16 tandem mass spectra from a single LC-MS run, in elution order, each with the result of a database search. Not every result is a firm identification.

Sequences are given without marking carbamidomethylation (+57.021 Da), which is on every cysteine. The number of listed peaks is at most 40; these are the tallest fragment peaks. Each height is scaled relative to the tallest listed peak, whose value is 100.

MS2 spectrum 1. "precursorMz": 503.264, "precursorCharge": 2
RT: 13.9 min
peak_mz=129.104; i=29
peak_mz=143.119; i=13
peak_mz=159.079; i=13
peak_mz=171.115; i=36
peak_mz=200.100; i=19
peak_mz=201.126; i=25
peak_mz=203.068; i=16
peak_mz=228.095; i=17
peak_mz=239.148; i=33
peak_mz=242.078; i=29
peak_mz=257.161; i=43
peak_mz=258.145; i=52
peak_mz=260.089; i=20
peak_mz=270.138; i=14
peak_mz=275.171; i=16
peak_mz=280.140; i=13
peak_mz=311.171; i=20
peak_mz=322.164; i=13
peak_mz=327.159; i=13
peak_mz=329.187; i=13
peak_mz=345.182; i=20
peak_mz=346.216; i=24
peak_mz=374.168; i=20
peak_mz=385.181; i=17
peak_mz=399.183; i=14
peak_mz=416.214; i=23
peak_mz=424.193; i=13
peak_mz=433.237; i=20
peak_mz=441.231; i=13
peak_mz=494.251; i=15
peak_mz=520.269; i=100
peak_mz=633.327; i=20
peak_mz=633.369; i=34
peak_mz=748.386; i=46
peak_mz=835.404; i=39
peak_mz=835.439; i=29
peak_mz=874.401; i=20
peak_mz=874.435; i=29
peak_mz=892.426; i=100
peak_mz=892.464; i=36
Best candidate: LGSDLSSAQK - 0.99
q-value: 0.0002; Taxon: Mus musculus
Annotated peaks:
520.269,y5
892.426,y9
258.145,b3
748.386,y7
257.161,y2-H2O
835.404,y8
171.115,b2
633.369,y6
874.435,y9-H2O
242.078,int GSD-H2O
416.214,y4-NH3
260.089,int GSD
433.237,y4
374.168,int SSAQ
203.068,int SD
275.171,y2
494.251,parent-H2O++
143.119,a2
329.187,y3-NH3

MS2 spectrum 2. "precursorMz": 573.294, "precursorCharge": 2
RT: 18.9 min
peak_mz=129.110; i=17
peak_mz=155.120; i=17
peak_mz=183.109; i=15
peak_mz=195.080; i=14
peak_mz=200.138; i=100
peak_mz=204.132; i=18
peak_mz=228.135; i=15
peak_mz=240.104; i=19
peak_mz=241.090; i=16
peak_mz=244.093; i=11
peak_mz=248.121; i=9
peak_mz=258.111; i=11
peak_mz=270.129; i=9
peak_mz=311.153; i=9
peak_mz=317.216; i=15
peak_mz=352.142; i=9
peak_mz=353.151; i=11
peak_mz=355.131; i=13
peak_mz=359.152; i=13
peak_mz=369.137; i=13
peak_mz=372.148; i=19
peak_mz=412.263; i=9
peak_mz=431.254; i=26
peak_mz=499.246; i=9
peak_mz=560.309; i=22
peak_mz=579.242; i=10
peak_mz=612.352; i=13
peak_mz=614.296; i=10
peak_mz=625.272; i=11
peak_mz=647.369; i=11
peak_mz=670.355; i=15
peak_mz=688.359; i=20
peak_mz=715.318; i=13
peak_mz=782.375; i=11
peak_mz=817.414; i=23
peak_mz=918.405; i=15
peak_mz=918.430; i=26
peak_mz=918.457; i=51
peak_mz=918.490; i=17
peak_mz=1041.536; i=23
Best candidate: NITEQENLGK - 0.99
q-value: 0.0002; Taxon: Mus musculus
Annotated peaks:
200.138,a2
918.457,y8
431.254,y4
817.414,y7
560.309,y5
688.359,y6
372.148,int QEN
204.132,y2
670.355,y6-H2O
317.216,y3
228.135,b2
715.318,b6
359.152,int TEQ
244.093,int EN

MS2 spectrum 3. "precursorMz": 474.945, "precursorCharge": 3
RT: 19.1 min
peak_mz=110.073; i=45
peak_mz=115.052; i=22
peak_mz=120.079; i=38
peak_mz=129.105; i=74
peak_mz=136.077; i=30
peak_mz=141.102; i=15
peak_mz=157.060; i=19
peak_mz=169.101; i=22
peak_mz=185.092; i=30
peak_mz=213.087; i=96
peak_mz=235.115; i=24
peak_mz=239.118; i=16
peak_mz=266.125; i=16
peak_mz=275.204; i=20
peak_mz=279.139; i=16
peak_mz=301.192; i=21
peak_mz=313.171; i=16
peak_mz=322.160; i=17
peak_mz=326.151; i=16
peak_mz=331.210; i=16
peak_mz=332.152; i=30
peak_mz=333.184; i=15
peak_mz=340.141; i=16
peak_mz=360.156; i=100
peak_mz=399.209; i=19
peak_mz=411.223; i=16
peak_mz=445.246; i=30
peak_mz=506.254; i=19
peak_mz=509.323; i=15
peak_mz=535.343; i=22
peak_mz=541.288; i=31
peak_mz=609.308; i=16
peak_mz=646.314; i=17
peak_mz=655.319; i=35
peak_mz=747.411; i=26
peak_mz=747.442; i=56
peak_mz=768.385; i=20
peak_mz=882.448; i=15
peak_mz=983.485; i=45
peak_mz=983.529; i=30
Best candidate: KVVITNLNGHTAR - 0.90
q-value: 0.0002
Annotated peaks:
110.073,Imm-H
983.485,y9
655.319,y6
541.288,y5
882.448,y8

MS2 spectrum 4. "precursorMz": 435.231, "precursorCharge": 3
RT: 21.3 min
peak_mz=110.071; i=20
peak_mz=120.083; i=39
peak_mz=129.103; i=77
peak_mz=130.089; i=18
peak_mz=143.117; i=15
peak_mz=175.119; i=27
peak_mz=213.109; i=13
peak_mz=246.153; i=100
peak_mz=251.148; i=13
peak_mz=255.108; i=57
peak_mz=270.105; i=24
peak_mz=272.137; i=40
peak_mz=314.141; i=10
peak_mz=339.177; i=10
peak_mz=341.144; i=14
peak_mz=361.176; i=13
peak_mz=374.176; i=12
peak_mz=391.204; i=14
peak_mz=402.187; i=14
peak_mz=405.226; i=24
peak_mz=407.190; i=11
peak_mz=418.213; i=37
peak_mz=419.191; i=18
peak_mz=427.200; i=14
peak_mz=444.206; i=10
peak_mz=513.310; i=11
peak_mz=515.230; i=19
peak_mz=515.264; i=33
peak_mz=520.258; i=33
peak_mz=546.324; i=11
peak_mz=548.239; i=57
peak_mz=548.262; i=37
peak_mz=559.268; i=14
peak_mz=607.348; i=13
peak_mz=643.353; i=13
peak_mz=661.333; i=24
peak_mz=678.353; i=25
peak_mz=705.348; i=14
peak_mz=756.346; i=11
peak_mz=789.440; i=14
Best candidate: DRFEIKPGDAR - 0.99
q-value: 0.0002; Taxon: Mus musculus
Annotated peaks:
246.153,y2
548.239,b4
255.108,b2-NH3
272.137,b2
120.083,Imm-F
515.264,y5
175.119,y1
661.333,b5
341.144,int PGDA
391.204,a3
789.440,b6
361.176,y3
643.353,y6

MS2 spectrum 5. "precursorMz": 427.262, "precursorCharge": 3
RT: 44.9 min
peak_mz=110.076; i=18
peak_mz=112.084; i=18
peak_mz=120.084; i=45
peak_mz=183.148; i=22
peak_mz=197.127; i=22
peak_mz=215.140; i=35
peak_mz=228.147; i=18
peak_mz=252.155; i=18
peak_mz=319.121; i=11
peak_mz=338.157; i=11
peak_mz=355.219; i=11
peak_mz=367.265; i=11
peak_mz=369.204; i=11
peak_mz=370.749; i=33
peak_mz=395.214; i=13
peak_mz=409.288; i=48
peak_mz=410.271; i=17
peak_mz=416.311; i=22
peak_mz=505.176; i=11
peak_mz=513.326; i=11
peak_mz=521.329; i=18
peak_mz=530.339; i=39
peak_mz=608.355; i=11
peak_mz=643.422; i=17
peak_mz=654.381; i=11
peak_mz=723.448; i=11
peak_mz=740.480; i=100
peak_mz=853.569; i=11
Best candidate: ELSPLPLNLKR - 0.90
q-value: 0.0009; Taxon: Mus musculus
Annotated peaks:
740.480,y6
530.339,y4
215.140,a2
370.749,y6++
643.422,y5
723.448,y6-NH3
853.569,y7

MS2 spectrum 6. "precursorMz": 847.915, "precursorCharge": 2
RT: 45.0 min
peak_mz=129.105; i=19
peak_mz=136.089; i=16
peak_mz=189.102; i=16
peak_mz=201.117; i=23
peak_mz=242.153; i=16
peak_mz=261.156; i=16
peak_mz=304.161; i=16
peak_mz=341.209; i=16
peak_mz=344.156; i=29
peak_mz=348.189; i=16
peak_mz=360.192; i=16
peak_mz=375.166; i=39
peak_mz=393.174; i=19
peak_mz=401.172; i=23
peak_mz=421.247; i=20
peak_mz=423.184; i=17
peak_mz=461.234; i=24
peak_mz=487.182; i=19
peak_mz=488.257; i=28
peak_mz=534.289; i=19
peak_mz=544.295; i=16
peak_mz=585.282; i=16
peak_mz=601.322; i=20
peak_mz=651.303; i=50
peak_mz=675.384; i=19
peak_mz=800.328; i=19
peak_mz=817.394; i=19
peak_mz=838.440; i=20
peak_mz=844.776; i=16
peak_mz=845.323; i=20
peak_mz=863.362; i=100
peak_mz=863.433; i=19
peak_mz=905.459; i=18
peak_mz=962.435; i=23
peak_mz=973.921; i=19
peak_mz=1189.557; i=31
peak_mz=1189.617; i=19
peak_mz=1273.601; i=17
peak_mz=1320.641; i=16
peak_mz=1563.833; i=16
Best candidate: FSGTILNVPDTSDNSK - 0.90
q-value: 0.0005; Taxon: Mus musculus
Annotated peaks:
863.362,y8
651.303,y6
375.166,b4-H2O
1189.557,y11
488.257,b5-H2O
962.435,y9
601.322,b6-H2O
393.174,b4
423.184,y8-H2O++
348.189,y3

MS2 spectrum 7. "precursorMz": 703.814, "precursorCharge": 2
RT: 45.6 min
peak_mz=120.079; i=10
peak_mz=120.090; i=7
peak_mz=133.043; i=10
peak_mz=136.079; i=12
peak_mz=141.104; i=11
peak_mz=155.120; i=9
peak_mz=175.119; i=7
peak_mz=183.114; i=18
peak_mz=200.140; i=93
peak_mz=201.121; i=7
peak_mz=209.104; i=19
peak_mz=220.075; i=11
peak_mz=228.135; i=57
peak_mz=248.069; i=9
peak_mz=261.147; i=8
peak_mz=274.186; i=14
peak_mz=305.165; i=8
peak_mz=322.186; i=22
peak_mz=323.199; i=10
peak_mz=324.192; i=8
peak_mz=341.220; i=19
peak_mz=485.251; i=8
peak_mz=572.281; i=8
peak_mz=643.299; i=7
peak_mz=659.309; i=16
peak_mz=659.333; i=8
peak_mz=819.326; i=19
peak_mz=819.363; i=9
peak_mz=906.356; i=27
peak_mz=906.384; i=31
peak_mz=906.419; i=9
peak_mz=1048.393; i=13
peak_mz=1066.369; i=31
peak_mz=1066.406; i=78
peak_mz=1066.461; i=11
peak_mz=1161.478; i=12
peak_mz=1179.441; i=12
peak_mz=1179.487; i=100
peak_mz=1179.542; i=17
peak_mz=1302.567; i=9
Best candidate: NILCSCSSYFR - 0.99
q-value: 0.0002; Taxon: Mus musculus
Annotated peaks:
1179.487,y9
200.140,a2
1066.406,y8
228.135,b2
906.384,y7
322.186,y2
341.220,b3
659.309,y5
1048.393,y8-H2O
1161.478,y9-H2O
136.079,Imm-Y
220.075,int CS-CO
133.043,Imm-C(cam)
120.079,Imm-F
248.069,int CS
572.281,y4
485.251,y3
305.165,y2-NH3
324.192,b3-NH3
175.119,y1

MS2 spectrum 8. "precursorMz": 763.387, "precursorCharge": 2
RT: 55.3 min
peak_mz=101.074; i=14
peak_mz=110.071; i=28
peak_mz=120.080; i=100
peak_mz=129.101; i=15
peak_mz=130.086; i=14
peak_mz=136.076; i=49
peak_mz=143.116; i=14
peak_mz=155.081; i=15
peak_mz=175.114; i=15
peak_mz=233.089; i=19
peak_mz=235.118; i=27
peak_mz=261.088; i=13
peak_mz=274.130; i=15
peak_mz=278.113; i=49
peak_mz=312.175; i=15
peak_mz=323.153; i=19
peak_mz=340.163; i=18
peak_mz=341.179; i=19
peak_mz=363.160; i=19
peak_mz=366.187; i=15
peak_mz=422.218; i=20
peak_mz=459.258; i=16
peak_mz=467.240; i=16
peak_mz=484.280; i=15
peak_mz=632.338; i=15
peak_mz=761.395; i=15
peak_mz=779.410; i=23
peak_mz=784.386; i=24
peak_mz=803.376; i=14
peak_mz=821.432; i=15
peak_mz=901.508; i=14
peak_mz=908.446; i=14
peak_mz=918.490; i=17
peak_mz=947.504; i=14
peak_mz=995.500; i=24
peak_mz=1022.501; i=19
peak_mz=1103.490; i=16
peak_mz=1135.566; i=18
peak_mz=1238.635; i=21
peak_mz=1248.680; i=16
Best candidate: YNLLNEEYQALR - 0.90
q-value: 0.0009; Taxon: Mus musculus
Annotated peaks:
278.113,b2
136.076,Imm-Y
779.410,y6
1022.501,y8
1135.566,y9
1248.680,y10
761.395,y6-H2O
908.446,y7
261.088,b2-NH3

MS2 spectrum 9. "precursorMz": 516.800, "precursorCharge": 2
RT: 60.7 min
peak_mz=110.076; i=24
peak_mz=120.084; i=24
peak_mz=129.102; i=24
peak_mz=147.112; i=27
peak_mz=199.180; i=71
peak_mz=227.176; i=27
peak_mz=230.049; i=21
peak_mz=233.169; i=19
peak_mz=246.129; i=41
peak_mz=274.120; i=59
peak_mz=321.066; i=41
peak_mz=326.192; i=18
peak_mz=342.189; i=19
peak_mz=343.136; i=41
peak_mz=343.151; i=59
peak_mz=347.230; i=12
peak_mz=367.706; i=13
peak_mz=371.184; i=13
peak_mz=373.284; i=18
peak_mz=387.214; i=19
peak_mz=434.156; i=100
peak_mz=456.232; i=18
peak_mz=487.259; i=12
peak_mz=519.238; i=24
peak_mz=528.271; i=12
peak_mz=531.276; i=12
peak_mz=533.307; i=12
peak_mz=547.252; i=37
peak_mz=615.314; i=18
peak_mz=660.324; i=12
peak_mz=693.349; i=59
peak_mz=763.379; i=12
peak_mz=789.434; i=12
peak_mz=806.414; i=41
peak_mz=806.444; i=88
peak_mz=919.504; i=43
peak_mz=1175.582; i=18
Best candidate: LLLCCLLK - 0.99
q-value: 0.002
Annotated peaks:
199.180,a2
693.349,y5
919.504,y7
806.414,y6
147.112,y1
227.176,b2
129.102,y1-H2O
373.284,y3
533.307,y4
660.324,b5

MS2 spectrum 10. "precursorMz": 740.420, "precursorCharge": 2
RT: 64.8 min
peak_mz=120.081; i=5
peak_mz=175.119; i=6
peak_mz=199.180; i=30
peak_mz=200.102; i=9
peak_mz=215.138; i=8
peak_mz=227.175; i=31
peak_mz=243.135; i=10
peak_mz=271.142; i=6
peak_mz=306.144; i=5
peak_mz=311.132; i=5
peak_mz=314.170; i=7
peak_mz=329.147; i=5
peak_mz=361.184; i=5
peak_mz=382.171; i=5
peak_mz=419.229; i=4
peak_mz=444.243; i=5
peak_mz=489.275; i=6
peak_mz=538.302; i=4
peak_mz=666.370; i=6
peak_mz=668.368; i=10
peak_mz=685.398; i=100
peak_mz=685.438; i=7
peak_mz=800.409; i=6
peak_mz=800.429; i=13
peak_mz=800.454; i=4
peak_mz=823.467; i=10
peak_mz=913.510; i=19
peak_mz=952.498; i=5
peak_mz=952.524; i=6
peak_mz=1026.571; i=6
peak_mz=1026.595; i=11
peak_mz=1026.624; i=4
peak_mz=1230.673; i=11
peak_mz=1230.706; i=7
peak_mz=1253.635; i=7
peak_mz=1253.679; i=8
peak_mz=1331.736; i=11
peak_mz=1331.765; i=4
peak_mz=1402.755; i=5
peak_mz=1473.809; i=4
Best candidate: IITSLEATLLSYR - 0.90
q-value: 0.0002; Taxon: Mus musculus
Annotated peaks:
227.175,b2
199.180,a2
823.467,y7
1253.679,y11
314.170,int LEA
175.119,y1
952.498,y8
538.302,y4

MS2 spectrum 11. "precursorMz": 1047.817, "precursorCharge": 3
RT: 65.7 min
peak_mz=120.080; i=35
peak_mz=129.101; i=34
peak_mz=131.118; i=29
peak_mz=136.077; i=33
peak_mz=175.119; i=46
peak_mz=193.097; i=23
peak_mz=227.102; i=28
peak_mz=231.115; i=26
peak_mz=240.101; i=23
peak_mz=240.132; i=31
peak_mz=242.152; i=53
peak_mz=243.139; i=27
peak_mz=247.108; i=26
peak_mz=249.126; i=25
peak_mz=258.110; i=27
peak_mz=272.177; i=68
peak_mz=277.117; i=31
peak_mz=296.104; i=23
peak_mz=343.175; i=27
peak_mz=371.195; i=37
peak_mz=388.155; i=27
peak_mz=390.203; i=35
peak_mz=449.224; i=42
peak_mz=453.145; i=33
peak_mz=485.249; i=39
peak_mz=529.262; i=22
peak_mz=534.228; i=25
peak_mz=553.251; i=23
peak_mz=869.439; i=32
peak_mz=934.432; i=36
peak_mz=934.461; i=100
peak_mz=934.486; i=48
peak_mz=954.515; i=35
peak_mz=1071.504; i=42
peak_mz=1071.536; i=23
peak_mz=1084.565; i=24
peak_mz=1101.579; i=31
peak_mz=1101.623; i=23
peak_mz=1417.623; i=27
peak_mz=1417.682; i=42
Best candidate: LQEFELAAECYEQLSQMHPELEQYR - 0.60
Annotated peaks:
934.461,y7
242.152,b2
175.119,y1
1417.682,y11
449.224,y3-NH3
371.195,b3
390.203,int FEL
120.080,Imm-F
453.145,int ECY
136.077,Imm-Y
1071.536,y8

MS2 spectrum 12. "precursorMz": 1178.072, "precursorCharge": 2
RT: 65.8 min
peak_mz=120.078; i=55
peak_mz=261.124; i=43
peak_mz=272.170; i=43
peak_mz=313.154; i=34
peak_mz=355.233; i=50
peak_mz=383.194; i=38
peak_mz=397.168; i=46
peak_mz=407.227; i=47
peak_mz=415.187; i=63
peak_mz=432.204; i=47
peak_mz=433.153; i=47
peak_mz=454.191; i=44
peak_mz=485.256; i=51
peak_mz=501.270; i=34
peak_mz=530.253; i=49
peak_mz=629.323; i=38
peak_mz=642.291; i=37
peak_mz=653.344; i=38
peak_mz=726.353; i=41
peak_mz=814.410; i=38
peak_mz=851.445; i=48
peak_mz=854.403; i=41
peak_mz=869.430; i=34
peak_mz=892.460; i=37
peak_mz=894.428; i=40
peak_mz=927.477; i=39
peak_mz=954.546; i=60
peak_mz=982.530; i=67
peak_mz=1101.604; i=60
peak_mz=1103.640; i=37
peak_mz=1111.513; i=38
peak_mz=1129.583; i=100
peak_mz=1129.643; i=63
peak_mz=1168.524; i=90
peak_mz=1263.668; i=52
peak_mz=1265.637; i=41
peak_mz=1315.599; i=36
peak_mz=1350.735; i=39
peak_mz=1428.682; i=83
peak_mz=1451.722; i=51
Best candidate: TPSETLGQILFGEQVTSCPYK - 0.90
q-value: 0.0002; Taxon: Mus musculus
Annotated peaks:
1168.524,y10
1428.682,y12
415.187,b4
120.078,Imm-F
355.233,int QIL
407.227,y3
397.168,b4-H2O
854.403,y7
927.477,b9
629.323,b6
814.410,b8
1111.513,y9
1315.599,y11

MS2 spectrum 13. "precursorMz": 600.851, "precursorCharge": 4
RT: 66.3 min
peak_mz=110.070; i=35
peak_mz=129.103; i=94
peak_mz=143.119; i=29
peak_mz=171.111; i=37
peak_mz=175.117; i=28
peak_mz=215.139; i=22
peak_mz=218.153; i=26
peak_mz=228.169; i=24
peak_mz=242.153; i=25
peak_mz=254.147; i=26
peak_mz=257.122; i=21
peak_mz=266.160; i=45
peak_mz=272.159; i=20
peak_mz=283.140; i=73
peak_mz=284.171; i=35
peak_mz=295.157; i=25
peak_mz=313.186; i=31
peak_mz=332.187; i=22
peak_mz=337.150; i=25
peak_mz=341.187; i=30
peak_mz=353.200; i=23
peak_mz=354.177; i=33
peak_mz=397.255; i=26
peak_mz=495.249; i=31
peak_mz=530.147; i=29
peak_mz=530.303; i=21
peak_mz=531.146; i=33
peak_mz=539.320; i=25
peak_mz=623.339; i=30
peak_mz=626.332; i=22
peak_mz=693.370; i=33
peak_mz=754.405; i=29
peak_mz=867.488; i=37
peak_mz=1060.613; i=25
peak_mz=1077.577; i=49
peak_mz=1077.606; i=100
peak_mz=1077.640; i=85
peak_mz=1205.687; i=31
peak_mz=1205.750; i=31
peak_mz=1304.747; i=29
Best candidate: AVTSPGQALSAIVKPLLQNTVHR - 0.90
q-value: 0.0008; Taxon: Mus musculus
Annotated peaks:
1077.606,y9
283.140,int PGQ
171.111,b2
867.488,y7
110.070,Imm-H
354.177,int PGQA
313.186,int QAL
1205.687,y10
495.249,b6-H2O
341.187,b4-H2O
143.119,a2
754.405,y6
1304.747,y11
175.117,y1
254.147,b3-H2O
539.320,y9++
626.332,y5
530.303,y9-H2O++
257.122,int GQA
272.159,b3

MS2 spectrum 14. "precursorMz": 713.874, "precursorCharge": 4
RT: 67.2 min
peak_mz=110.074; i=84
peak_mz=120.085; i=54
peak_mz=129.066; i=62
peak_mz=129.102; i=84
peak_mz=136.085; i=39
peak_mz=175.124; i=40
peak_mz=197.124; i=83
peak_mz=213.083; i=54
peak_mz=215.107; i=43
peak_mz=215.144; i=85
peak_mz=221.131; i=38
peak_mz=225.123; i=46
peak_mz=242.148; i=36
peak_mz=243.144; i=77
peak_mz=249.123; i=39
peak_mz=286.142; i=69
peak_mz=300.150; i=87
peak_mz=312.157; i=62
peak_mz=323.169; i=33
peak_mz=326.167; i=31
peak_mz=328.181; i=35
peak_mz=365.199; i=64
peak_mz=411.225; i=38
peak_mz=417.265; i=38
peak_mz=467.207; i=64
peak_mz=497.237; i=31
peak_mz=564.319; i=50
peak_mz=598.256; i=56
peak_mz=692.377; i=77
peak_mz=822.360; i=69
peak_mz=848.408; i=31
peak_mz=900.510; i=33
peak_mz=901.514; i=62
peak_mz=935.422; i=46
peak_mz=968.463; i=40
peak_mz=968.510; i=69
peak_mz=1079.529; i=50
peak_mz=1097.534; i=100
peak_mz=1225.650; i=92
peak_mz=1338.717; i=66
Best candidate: EIMSQHNIYVDALLKEFEQFNKR - 0.90
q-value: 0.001; Taxon: Mus musculus
Annotated peaks:
1097.534,y8
1225.650,y9
215.144,a2
110.074,Imm-H
692.377,y5
822.360,b7-H2O
968.510,y7
286.142,int VDA
1338.717,y10
365.199,int HNI
120.085,Imm-F
564.319,y4
1079.529,y8-H2O
935.422,b8-H2O
225.123,b2-H2O
411.225,y6++
417.265,y3

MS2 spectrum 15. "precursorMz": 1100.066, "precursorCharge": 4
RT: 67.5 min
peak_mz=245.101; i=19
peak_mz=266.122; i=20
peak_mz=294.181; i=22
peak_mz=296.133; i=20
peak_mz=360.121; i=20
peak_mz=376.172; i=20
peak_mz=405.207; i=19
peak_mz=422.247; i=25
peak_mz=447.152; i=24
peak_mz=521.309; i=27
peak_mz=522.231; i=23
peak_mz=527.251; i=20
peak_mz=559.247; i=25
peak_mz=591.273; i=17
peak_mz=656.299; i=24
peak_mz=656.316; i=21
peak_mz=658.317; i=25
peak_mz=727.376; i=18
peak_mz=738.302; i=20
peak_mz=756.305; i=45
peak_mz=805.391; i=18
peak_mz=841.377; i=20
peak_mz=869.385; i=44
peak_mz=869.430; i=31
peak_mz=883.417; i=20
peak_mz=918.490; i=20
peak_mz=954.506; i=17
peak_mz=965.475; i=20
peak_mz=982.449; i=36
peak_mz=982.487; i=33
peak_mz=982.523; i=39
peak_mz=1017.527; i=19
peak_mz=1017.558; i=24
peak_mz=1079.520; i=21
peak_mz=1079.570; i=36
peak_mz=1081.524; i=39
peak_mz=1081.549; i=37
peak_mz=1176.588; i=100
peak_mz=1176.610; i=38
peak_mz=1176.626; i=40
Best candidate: HQQQSM(+15.99)LLVPM(+15.99)DSPGITVIRPLSVFGLEDPPGGFAEVQFK - 0.90
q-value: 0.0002; Taxon: Mus musculus
Annotated peaks:
756.305,b6
869.385,b7
1176.610,y11
1081.549,b9
1079.570,y10
982.487,b8
869.430,y16++
521.309,y4
422.247,y3
447.152,int PM(+15.99)DS
294.181,y2
266.122,b2
376.172,b3-H2O
841.377,b15++
296.133,b5-H2O++
738.302,b6-H2O
965.475,y9-NH3
360.121,int PM(+15.99)D
405.207,y3-NH3
805.391,b7-CH4SO
591.273,b5-H2O

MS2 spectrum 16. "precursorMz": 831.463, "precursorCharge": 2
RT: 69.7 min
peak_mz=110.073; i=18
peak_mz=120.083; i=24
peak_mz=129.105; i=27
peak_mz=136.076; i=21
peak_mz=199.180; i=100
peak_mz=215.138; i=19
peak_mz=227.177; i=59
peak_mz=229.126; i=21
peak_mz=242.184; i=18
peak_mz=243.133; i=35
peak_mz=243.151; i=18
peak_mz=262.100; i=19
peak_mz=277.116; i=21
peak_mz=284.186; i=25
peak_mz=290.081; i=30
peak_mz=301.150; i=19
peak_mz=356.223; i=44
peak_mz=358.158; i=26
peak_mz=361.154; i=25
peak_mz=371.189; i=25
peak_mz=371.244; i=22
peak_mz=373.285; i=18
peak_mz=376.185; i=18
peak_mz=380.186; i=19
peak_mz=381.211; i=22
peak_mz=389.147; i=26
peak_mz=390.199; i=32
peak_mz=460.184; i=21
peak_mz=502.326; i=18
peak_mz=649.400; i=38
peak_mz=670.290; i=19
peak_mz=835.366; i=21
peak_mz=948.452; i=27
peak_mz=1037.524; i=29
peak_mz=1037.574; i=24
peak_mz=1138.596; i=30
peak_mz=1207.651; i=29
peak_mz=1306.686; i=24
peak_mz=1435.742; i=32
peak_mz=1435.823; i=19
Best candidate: IIEVGLCEVFELIK - 0.99
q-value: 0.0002; Taxon: Mus musculus
Annotated peaks:
199.180,a2
227.177,b2
356.223,b3
649.400,y5
1435.742,y12
1037.524,y8
1207.651,y10
129.105,y1-H2O
120.083,Imm-F
1306.686,y11
502.326,y4
373.285,y3

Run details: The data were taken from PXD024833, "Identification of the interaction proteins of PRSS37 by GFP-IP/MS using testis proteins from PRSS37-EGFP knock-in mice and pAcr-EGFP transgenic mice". Sampled organism(s): Mus musculus. The study seeks interaction partners of the testis serine protease PRSS37. GFP immunoprecipitations from testis lysates of PRSS37-EGFP knock-in heterozygous mice (three) were compared with those from pAcr-EGFP transgenic mice (three), which served as negative controls for nonspecific binding to anti-GFP beads. Recorded for this sample: material: testis; genotype: PRSS37-EGFP knock-in heterozygous; extract: anti-GFP immunoprecipitation. Protease for the digest: trypsin. The experiment used TripleTOF 5600 as its mass spectrometer.